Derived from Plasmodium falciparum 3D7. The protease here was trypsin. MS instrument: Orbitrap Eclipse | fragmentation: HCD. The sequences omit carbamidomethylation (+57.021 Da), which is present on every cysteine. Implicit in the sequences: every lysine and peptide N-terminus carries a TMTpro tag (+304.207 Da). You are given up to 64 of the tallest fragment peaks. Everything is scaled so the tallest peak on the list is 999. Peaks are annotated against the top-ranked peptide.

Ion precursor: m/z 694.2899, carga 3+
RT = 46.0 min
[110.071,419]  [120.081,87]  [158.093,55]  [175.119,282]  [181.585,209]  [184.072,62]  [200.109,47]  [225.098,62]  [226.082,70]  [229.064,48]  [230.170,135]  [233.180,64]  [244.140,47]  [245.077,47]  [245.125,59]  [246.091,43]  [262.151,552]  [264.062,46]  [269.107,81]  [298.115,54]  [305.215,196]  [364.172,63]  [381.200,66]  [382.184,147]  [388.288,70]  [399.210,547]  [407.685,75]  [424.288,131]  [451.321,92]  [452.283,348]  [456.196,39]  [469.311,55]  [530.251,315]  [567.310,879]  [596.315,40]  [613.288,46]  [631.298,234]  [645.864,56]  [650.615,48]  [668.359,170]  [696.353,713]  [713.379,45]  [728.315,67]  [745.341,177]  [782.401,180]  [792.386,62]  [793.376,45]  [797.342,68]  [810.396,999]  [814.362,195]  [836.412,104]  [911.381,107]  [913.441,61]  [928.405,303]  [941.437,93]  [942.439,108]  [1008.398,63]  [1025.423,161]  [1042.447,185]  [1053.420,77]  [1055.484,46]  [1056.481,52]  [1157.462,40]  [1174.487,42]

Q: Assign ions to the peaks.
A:
y1 175.119
y2 262.151
y3 399.210
y3(2+) 200.109
y4 530.251
y5 631.298
y6 745.341
b1 452.283
b2 567.310
b3 696.353
b4 810.396
b5 941.437
b6 1055.484
y1-NH3 158.093
y2-H2O 244.140
y2-NH3 245.125
y3-H2O 381.200
y3-NH3 382.184
y5-H2O 613.288
y6-NH3 728.315
y6-H2O(2+) 364.172
y7-H3PO4 814.362
y7-H3PO4(2+) 407.685
y8-H3PO4 928.405
y9-H3PO4 1042.447
b4-H2O 792.386
b4-NH3 793.376
a1 424.288
a3 668.359
a4 782.401
a5 913.441
int HS 225.098
int DE 245.077
int NM 246.091
int MH 269.107
H immonium 110.071
F immonium 120.081
whole tag 305.215
b5 M+1 942.439
b6 M+1 1056.481

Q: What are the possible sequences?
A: FDENMNNS[+79.9663]NTMHSR
Assignment confidence: 99%